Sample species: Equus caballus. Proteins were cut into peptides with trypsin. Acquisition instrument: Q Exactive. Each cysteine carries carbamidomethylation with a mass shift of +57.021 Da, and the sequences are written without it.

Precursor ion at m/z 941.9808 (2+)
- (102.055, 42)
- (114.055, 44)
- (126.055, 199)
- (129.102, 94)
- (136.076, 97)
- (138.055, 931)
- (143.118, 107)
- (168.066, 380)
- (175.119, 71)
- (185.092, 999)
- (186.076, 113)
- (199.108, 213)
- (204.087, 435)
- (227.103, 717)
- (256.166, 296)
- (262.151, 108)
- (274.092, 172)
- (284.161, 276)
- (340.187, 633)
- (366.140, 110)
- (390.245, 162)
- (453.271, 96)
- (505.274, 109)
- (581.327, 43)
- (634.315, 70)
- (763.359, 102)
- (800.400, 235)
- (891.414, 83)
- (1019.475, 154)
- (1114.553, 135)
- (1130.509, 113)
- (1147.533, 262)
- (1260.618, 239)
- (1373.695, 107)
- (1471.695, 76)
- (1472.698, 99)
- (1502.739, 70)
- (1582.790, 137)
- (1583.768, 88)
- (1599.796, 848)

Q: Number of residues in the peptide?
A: 16 residues in total.

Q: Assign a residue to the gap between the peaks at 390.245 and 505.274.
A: A gap of 115.029 fits aspartate (D), residue mass 115.027.

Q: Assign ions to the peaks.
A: y3 +RSK 390.25; y4 +D 505.27; y5 +E 634.32; y6 +E 763.36; y7 +Q 891.41; y8 +Q 1019.48; y9 +Q 1147.53; y10 +L 1260.62; y11 +L 1373.70; y12 +E 1502.74; y13 +P 1599.80; y13++ 800.40; b1 +[Acetyl]-A 114.06; b2 +A 185.09; b3 +V 284.16; y1-H2O 129.10; y9-NH3 1130.51; a3 256.17; internal-PE-CO 199.11; internal-PE 227.10; internal-PEL 340.19; internal-PELL 453.27; internal-PELLQ 581.33; imm(E) 102.06

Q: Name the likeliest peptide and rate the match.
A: [Acetyl]-AAVPELLQQQEEDRSK
Chance of being right: 0.99

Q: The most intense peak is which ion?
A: m/z 185.092 = b2; the first 2 residues (AA), charge 1+.

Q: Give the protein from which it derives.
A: Sorting nexin (SNX5, A0A9L0TA91), residues 2 to 17.

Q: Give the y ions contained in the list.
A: y3, y4, y5, y6, y7, y8, y9, y10, y11, y12 and y13.